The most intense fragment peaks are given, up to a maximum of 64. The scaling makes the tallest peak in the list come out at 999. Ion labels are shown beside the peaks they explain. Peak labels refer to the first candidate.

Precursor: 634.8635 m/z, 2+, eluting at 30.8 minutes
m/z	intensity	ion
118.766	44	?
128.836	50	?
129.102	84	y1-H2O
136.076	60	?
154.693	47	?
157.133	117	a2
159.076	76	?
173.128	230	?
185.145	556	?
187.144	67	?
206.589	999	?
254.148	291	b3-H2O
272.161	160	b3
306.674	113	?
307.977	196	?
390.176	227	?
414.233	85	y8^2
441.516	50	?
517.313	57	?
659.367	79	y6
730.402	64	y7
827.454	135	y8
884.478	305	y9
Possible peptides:
1. IASIGPAGENLVK, probability 90%
Modifications: none
Formula: C56H97N15O18
Calculated monoisotopic mass: 1267.7136 Da
Error: -0.9 ppm
Bonds covered: 5 of 12
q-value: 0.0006
Organism: Pyrococcus furiosus
Residues whose order the peaks leave open: I1-S3, G8-K13

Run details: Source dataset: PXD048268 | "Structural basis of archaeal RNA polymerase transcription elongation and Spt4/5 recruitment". The sample was sourced from Pyrococcus furiosus. The digest was prepared with trypsin. MS/MS acquired on Q Exactive HF.